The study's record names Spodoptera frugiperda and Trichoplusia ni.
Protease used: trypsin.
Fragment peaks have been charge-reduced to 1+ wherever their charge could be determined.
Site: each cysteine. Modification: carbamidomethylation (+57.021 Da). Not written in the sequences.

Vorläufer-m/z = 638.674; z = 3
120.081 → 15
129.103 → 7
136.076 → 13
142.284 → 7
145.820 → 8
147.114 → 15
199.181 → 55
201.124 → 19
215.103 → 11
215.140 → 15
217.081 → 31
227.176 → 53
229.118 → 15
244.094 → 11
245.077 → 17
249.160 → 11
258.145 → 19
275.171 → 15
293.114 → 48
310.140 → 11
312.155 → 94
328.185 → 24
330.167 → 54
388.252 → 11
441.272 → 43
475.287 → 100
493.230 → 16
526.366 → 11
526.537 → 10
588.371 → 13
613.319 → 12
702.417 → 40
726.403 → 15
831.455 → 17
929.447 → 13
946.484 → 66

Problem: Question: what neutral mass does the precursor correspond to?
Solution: Taking the proton mass 1.00728 off the m/z and then multiplying by 3 gives 1913.000 Da.

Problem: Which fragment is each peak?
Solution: 129.103 -> y1-18; 147.114 -> y1; 199.181 -> a2; 201.124 -> IS internal; 215.103 -> VD internal; 217.081 -> ED-28 internal; 227.176 -> b2; 229.118 -> DI internal; 244.094 -> EN internal; 245.077 -> ED internal; 258.145 -> y2-17; 275.171 -> y2; 328.185 -> LVD internal; 388.252 -> y3; 441.272 -> b4; 475.287 -> y4; 588.371 -> y5; 702.417 -> y6; 726.403 -> b7; 831.455 -> y7; 946.484 -> y8

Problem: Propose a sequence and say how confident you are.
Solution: LLVDIGDLEDENISLQK [high, 99%]